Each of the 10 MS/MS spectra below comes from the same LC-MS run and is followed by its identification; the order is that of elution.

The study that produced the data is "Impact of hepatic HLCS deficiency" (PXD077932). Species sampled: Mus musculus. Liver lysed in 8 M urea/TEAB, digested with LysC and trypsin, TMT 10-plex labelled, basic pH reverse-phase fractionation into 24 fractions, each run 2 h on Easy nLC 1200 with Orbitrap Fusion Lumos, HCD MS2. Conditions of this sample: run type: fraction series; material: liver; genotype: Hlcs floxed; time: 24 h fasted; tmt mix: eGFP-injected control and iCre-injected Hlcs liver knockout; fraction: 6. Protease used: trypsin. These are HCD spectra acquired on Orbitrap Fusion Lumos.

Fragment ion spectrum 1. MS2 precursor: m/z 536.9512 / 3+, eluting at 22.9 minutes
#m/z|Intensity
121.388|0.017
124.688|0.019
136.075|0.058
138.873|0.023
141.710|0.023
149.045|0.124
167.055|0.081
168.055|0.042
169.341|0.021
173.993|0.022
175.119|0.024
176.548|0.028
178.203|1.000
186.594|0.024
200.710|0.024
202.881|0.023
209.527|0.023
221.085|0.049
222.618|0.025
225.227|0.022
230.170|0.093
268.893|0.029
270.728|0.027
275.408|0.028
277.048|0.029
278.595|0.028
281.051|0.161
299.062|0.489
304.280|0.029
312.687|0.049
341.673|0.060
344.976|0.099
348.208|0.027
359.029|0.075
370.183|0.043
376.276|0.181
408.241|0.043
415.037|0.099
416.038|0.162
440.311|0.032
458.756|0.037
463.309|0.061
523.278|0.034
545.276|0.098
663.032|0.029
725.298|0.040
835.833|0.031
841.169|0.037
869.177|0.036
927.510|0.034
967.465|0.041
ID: (tmt)-EGEHGLDEHK(tmt)
Match probability: 90%
PTMs: a TMT 6/10/11-plex tag on the N-terminus and a TMT 6/10/11-plex tag on K10; Error: +0.5 ppm; Protein's organism: Mus musculus; Order not fixed by the main ion series: E1-E3, L6-D7, E8-H9
Fragment matches: 230.170 tag ion; 312.687 y3-H2O²⁺; 341.673 b4²⁺; 370.183 b5²⁺; 376.276 y1; 545.276 b3; 927.510 y6; 967.465 b7

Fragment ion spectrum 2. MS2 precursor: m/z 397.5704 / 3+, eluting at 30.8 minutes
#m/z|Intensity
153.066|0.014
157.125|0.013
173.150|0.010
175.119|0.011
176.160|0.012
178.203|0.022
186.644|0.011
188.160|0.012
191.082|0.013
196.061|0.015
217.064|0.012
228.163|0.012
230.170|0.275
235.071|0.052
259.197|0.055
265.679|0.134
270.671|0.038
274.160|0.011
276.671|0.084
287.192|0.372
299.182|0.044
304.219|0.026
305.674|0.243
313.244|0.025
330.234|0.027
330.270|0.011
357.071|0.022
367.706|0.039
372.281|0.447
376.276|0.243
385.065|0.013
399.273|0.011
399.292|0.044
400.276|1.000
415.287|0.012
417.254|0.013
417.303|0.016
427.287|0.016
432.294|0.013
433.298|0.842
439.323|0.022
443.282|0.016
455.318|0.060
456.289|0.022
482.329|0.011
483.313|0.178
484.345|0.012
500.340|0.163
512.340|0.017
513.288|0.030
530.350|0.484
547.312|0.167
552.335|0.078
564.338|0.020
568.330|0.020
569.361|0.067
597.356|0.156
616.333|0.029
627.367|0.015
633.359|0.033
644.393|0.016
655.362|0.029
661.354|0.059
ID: (tmt)-GLM(ox)NPGK(tmt)
Match probability: 99%
PTMs: a TMT 6/10/11-plex tag on the N-terminus, oxidation on M3 and a TMT 6/10/11-plex tag on K7; Error: -0.1 ppm; Protein's organism: Mus musculus; Order not fixed by the main ion series: none
Fragment matches: 230.170 tag ion; 259.197 a1; 265.679 y3²⁺; 287.192 b1; 372.281 a2; 376.276 y1; 400.276 b2; 415.287 y2-H2O; 433.298 y2; 483.313 b3-CH4SO; 512.340 y3-H2O; 530.350 y3; 547.312 b3; 597.356 b4-CH4SO; 627.367 y4-NH3; 633.359 a4; 644.393 y4; 661.354 b4

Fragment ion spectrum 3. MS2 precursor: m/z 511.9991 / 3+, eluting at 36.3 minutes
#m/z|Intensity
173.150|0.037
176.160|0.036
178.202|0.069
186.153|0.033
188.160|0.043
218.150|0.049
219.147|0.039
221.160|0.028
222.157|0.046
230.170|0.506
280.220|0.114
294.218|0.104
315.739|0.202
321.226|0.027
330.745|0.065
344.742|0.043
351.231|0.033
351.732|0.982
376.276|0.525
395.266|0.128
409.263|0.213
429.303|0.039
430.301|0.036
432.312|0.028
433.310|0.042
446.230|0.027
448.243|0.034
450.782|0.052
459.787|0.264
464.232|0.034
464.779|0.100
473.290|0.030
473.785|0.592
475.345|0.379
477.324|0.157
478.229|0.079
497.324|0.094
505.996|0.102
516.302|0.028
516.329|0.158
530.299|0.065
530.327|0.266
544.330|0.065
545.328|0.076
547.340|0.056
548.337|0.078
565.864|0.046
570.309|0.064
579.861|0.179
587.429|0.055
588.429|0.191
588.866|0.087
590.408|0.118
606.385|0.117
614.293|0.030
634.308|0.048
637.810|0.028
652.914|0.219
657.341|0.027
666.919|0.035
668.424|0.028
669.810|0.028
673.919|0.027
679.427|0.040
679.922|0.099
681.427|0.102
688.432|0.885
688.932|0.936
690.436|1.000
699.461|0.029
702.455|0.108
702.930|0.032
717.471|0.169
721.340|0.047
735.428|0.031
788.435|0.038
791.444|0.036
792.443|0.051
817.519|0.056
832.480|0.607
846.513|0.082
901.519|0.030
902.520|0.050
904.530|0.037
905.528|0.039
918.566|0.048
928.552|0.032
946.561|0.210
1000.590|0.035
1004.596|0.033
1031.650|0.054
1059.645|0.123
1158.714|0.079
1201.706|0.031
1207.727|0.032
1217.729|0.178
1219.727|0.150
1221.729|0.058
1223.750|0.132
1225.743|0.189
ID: (tmt)-K(tmt)TEEIVK(tmt)
Match probability: 99%
PTMs: a TMT 6/10/11-plex tag on the N-terminus, a TMT 6/10/11-plex tag on K1 and a TMT 6/10/11-plex tag on K7; Error: +0.5 ppm; Protein's organism: Mus musculus; Order not fixed by the main ion series: none
Fragment matches: 230.170 tag ion; 294.218 b1²⁺; 344.742 b2²⁺; 376.276 y1; 409.263 b3²⁺; 464.779 b4-H2O²⁺; 473.785 b4²⁺; 475.345 y2; 505.996 prec-H2O³⁺; 530.327 b5²⁺; 579.861 b6²⁺; 587.429 b1; 588.429 y3; 699.461 y4-H2O; 717.471 y4; 817.519 b3; 846.513 y5; 918.566 a4; 928.552 b4-H2O; 946.561 b4; 1031.650 a5; 1059.645 b5; 1158.714 b6

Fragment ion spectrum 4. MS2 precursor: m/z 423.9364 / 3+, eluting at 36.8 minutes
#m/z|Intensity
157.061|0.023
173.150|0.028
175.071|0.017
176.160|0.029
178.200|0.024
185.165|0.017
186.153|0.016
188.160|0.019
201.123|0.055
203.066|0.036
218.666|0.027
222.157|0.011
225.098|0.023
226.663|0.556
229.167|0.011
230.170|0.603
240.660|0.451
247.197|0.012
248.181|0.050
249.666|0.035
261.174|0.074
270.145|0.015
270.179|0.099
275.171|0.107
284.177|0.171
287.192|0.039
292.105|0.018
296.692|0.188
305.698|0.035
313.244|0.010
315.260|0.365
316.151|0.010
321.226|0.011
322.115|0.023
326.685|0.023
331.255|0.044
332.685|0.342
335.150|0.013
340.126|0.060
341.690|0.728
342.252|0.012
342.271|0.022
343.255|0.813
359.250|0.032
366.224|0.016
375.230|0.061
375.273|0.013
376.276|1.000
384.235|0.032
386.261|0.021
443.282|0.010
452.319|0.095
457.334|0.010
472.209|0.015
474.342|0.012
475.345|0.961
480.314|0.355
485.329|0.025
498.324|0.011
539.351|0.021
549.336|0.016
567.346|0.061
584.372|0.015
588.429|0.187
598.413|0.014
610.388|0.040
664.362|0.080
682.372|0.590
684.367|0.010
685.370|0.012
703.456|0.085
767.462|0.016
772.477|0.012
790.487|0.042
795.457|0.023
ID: (tmt)-IHSDIVK(tmt)
Match probability: 99%
PTMs: a TMT 6/10/11-plex tag on the N-terminus and a TMT 6/10/11-plex tag on K7; Error: +1.2 ppm; Protein's organism: Mus musculus; Order not fixed by the main ion series: none
Fragment matches: 175.071 internal SD-CO; 203.066 internal SD; 225.098 internal HS; 230.170 tag ion; 240.660 b2²⁺; 275.171 b3-H2O²⁺; 284.177 b3²⁺; 315.260 a1; 316.151 internal SDI; 322.115 internal HSD-H2O; 332.685 b4-H2O²⁺; 340.126 internal HSD; 341.690 b4²⁺; 343.255 b1; 359.250 y1-NH3; 376.276 y1; 452.319 a2; 457.334 y2-H2O; 475.345 y2; 480.314 b2; 539.351 a3; 549.336 b3-H2O; 567.346 b3; 588.429 y3; 664.362 b4-H2O; 682.372 b4; 703.456 y4; 767.462 a5; 772.477 y5-H2O; 790.487 y5; 795.457 b5

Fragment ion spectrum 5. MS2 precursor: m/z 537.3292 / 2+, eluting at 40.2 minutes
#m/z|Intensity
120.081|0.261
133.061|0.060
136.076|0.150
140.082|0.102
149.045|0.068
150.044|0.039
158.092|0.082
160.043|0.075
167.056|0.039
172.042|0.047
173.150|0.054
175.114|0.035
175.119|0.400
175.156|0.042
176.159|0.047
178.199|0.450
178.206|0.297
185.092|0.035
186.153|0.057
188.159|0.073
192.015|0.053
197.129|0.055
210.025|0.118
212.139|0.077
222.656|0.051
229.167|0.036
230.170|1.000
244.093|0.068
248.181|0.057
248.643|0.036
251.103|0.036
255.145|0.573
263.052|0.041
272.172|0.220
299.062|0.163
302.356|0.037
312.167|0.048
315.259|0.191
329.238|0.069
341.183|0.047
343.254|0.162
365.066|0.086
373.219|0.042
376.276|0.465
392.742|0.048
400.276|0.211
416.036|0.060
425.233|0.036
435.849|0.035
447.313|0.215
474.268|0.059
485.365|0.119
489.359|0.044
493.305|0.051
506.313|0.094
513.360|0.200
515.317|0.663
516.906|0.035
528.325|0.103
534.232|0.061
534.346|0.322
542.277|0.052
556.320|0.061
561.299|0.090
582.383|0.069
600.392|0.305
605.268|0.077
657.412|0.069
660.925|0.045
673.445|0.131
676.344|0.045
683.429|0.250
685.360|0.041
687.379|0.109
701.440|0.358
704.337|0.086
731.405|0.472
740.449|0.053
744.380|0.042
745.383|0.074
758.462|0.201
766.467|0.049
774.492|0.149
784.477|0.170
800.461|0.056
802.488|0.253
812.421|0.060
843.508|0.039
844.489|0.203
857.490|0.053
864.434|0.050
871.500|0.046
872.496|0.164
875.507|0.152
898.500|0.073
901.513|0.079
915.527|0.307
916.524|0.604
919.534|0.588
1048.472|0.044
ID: (tmt)-LGLSTTPR
Match probability: 99%
PTMs: a TMT 6/10/11-plex tag on the N-terminus; Error: -0.5 ppm; Protein's organism: Mus musculus; Order not fixed by the main ion series: none
Fragment matches: 158.092 y1-NH3; 175.119 y1; 230.170 tag ion; 255.145 y2-NH3; 272.172 y2; 315.259 a1; 343.254 b1; 373.219 y3; 400.276 b2; 474.268 y4; 485.365 a3; 513.360 b3; 528.325 prec-H2O²⁺; 561.299 y5; 582.383 b4-H2O; 600.392 b4; 673.445 a5; 683.429 b5-H2O; 701.440 b5; 731.405 y7; 774.492 a6; 784.477 b6-H2O; 802.488 b6

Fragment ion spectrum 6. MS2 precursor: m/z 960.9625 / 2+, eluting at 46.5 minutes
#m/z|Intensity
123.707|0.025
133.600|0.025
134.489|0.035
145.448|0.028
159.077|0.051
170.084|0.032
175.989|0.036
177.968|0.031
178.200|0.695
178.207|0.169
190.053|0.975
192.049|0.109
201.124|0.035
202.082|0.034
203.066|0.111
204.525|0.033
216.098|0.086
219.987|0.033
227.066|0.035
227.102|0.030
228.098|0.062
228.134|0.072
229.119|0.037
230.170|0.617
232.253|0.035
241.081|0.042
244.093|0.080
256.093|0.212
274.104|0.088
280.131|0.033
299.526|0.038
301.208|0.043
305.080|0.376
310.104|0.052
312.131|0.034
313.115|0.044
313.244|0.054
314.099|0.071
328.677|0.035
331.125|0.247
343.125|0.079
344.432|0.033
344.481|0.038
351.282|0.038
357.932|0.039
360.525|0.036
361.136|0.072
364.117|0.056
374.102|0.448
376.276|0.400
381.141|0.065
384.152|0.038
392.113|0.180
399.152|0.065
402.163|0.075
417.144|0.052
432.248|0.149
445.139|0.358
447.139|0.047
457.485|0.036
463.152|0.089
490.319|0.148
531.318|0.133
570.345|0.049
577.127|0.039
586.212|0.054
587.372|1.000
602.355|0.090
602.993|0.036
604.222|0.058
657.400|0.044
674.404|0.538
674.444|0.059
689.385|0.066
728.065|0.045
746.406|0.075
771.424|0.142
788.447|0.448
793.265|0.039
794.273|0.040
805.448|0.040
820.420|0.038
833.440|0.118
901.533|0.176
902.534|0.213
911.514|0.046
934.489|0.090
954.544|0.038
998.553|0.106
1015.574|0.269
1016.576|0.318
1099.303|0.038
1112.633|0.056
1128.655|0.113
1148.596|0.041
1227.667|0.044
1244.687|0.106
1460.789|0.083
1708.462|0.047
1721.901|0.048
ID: (ac)-M(ox)DSASQDINLNSPNK(tmt)
Match probability: 99%
PTMs: acetylation on the N-terminus, oxidation on M1 and a TMT 6/10/11-plex tag on K15; Error: +0.4 ppm; Protein's organism: Mus musculus; Order not fixed by the main ion series: S5-D7
Fragment matches: 159.077 internal SA; 190.053 b1; 201.124 internal DI-CO; 202.082 internal NS; 203.066 internal DS; 216.098 internal SQ; 228.134 internal IN; 229.119 internal DI; 230.170 tag ion; 241.081 b2-CH4SO; 244.093 internal QD; 256.093 internal DSA-H2O; 274.104 internal DSA; 305.080 b2; 313.115 internal SQD-H2O; 331.125 internal SQD; 361.136 internal DSAS; 364.117 a3; 374.102 b3-H2O; 376.276 y1; 392.113 b3; 399.152 b4-CH4SO; 402.163 internal ASQD; 445.139 b4-H2O; 463.152 b4; 490.319 y2; 570.345 y3-NH3; 587.372 y3; 674.404 y4; 771.424 y5-NH3; 788.447 y5; 793.265 b7; 794.273 b7 M+1; 901.533 y6; 998.553 y7-NH3; 1015.574 y7; 1016.576 y7 M+1; 1128.655 y8

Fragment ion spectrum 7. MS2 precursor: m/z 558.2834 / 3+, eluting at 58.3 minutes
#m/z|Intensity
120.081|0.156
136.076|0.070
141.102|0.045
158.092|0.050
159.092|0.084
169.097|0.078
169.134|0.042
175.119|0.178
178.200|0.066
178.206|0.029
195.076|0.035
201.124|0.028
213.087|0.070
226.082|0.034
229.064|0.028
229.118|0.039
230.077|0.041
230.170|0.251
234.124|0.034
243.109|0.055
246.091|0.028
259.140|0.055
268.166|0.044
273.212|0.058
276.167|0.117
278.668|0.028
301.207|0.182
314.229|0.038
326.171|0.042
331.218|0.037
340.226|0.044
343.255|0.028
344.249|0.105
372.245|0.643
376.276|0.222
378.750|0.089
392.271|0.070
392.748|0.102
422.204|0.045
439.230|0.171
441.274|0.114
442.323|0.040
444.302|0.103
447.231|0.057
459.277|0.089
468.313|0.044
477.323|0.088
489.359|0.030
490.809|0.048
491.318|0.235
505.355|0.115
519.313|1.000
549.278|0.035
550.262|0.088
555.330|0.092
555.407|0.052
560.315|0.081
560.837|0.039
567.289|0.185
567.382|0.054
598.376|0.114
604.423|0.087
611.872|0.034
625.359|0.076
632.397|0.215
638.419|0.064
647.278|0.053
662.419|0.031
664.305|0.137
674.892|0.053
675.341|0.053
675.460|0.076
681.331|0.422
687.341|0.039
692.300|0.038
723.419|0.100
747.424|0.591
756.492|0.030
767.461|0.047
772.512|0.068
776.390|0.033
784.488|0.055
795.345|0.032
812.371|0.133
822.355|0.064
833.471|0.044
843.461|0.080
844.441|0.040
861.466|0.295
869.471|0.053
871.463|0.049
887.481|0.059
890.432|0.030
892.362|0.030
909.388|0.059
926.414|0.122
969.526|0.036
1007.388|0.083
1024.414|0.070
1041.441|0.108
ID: (tmt)-AAFIDNMNQYTR
Match probability: 99%
PTMs: a TMT 6/10/11-plex tag on the N-terminus; Error: +2.5 ppm; Protein's organism: Mus musculus; Order not fixed by the main ion series: none
Fragment matches: 120.081 imm(F); 136.076 imm(Y); 158.092 y1-NH3; 175.119 y1; 201.124 internal ID-CO; 229.118 internal ID; 230.077 internal DN; 230.170 tag ion; 243.109 internal NQ; 246.091 internal NM; 259.140 y2-NH3; 273.212 a1; 276.167 y2; 301.207 b1; 344.249 a2; 372.245 b2; 422.204 y3-NH3; 439.230 y3; 491.318 a3; 519.313 b3; 549.278 y4-H2O; 550.262 y4-NH3; 567.289 y4; 632.397 b4; 664.305 y5-NH3; 681.331 y5; 747.424 b5; 795.345 y6-NH3; 812.371 y6; 833.471 a6; 843.461 b6-H2O; 844.441 b6-NH3; 861.466 b6; 909.388 y7-NH3; 926.414 y7; 1024.414 y8-NH3; 1041.441 y8

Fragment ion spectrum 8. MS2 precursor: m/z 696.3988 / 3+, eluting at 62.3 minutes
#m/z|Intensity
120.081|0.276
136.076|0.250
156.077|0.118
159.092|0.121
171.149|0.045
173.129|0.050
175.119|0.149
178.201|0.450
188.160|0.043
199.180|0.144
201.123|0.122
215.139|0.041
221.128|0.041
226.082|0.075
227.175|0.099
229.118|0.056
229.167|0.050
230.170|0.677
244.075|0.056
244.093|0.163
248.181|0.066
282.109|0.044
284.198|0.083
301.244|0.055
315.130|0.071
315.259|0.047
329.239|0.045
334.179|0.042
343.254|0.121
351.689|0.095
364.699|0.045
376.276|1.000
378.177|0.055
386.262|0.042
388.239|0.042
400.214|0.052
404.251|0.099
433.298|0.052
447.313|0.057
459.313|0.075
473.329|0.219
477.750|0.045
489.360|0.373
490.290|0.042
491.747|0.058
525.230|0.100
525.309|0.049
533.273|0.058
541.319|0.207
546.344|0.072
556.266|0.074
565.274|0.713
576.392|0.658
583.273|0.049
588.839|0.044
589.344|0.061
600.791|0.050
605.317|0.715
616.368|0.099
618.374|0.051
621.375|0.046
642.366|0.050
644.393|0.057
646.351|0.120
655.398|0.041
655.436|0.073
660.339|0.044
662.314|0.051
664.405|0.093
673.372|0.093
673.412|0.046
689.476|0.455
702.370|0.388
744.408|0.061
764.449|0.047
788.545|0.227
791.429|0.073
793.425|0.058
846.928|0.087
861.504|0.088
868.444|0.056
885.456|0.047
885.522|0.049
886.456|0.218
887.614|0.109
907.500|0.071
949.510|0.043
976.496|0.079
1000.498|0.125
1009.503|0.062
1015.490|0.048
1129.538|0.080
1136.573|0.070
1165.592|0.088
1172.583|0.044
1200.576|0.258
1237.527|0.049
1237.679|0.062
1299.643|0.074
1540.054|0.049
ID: (tmt)-LM(ox)DPPSNEAVVLSIK(tmt)
Match probability: 99%
PTMs: a TMT 6/10/11-plex tag on the N-terminus, oxidation on M2 and a TMT 6/10/11-plex tag on K15; Error: -0.2 ppm; Protein's organism: Mus musculus; Order not fixed by the main ion series: P5-S6
Fragment matches: 230.170 tag ion; 315.130 internal NEA; 315.259 a1; 343.254 b1; 376.276 y1; 386.262 y5-NH3²⁺; 489.360 y2; 490.290 b2; 525.230 internal PPSNE; 541.319 b3-CH4SO; 576.392 y3; 605.317 b3; 689.476 y4; 702.370 b4; 788.545 y5; 868.444 b6-H2O; 886.456 b6; 887.614 y6; 1000.498 b7; 1129.538 b8; 1136.573 b9-CH4SO; 1172.583 a9; 1200.576 b9; 1299.643 b10

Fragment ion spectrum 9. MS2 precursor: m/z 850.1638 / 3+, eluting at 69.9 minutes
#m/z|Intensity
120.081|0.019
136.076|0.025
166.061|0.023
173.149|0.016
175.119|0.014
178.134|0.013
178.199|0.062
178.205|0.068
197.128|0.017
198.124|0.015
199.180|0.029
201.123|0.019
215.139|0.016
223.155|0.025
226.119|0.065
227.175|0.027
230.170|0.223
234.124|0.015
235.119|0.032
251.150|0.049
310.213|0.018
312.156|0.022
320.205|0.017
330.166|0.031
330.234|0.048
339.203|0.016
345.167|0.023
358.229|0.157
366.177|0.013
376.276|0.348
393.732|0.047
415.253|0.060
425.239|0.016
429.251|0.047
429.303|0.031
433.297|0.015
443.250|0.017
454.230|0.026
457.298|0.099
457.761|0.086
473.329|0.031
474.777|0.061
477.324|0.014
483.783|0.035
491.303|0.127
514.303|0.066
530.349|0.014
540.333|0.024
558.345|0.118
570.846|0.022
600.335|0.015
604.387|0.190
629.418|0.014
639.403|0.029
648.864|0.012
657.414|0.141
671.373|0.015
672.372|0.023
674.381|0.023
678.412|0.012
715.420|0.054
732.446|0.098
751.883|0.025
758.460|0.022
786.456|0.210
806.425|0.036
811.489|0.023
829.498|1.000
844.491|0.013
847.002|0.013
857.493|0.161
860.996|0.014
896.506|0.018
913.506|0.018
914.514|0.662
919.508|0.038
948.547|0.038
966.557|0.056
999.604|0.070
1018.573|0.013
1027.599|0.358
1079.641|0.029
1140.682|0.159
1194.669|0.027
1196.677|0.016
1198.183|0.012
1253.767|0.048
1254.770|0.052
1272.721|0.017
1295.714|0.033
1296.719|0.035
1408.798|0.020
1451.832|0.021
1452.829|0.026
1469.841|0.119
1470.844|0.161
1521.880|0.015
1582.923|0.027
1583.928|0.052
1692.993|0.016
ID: (tmt)-QVTVEAGILLTDLHPQLDK(tmt)
Match probability: 99%
PTMs: a TMT 6/10/11-plex tag on the N-terminus and a TMT 6/10/11-plex tag on K19; Error: +0.7 ppm; Protein's organism: Mus musculus; Order not fixed by the main ion series: none
Fragment matches: 197.128 internal LT-H2O; 198.124 internal PQ-CO; 199.180 internal IL-CO; 201.123 internal VT; 215.139 internal LT; 223.155 internal LH-CO; 226.119 internal PQ; 227.175 internal IL; 230.170 tag ion; 235.119 internal HP; 251.150 internal LH; 312.156 internal TVE-H2O; 330.166 internal TVE; 330.234 a1; 339.203 internal PQL; 358.229 b1; 366.177 internal DLH; 376.276 y1; 415.253 y5²⁺; 429.303 a2; 443.250 internal LLTD; 454.230 internal PQLD; 457.298 b2; 474.777 y6-H2O²⁺; 483.783 y6²⁺; 491.303 y2; 530.349 a3; 558.345 b3; 604.387 y3; 629.418 a4; 639.403 b4-H2O; 657.414 b4; 715.420 y4-NH3; 732.446 y4; 758.460 a5; 786.456 b5; 811.489 y5-H2O; 829.498 y5; 844.491 prec-NH3³⁺; 857.493 b6; 896.506 b7-H2O; 914.514 b7; 948.547 y6-H2O; 966.557 y6; 999.604 a8; 1027.599 b8; 1079.641 y7; 1140.682 b9; 1194.669 y8; 1253.767 b10; 1254.770 b10 M+1; 1295.714 y9; 1296.719 y9 M+1; 1408.798 y10; 1451.832 b12-H2O; 1452.829 b12-H2O M+1; 1469.841 b12; 1470.844 b12 M+1; 1521.880 y11; 1582.923 b13

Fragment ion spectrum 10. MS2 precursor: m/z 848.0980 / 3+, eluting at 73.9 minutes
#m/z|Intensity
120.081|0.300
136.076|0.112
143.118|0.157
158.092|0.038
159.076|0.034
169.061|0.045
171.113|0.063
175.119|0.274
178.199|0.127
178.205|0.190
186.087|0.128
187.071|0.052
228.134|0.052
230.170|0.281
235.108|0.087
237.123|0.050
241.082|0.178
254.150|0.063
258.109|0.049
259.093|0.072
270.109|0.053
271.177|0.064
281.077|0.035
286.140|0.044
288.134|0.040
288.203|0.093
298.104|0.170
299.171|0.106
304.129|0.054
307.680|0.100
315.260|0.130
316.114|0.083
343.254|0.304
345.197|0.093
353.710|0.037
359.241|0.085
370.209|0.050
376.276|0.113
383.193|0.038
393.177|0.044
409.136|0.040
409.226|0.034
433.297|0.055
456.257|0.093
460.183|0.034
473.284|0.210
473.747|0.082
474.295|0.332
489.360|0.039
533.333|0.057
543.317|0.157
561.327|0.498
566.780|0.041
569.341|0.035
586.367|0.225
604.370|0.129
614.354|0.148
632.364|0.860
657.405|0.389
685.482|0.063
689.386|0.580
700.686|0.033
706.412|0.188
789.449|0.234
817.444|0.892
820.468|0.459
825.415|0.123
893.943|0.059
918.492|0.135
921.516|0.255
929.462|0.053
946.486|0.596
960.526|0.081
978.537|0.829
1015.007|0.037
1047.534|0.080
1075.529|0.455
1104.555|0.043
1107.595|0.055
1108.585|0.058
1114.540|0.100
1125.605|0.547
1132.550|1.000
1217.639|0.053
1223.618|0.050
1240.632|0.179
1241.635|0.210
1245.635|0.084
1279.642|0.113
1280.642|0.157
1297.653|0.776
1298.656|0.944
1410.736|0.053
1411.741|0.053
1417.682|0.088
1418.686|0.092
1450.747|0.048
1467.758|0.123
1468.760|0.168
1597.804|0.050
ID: (tmt)-IMSAGQEEGIGDFGTYALNALR
Match probability: 99%
PTMs: a TMT 6/10/11-plex tag on the N-terminus; Error: -0.6 ppm; Protein's organism: Mus musculus; Order not fixed by the main ion series: none
Fragment matches: 120.081 imm(F); 136.076 imm(Y); 143.118 internal GI-CO; 158.092 y1-NH3; 159.076 internal SA; 169.061 internal EG-H2O; 171.113 internal GI; 175.119 y1; 186.087 internal GQ; 187.071 internal EG; 228.134 internal LN; 230.170 tag ion; 235.108 internal YA; 241.082 internal EE-H2O; 258.109 internal QE; 259.093 internal EE; 271.177 y2-NH3; 286.140 internal IGD; 288.203 y2; 298.104 internal EEG-H2O; 299.171 internal ALN; 315.260 a1; 316.114 internal EEG; 343.254 b1; 359.241 y3; 370.209 internal ALNA; 393.177 internal GTYA; 456.257 y4-NH3; 473.284 y4; 474.295 b2; 533.333 a3; 543.317 b3-H2O; 561.327 b3; 569.341 y5-NH3; 586.367 y5; 604.370 a4; 614.354 b4-H2O; 632.364 b4; 657.405 y6; 689.386 b5; 789.449 a6; 817.444 b6; 820.468 y7; 918.492 a7; 921.516 y8; 929.462 b7-NH3; 946.486 b7; 960.526 y9-H2O; 978.537 y9; 1047.534 a8; 1075.529 b8; 1104.555 a9; 1107.595 y10-H2O; 1108.585 y10-NH3; 1114.540 b9-H2O; 1125.605 y10; 1132.550 b9; 1217.639 a10; 1240.632 y11; 1241.635 y11 M+1; 1245.635 b10; 1279.642 y12-H2O; 1280.642 y12-H2O M+1; 1297.653 y12; 1298.656 y12 M+1; 1410.736 y13; 1411.741 y13 M+1; 1417.682 b12; 1418.686 b12 M+1; 1467.758 y14; 1468.760 y14 M+1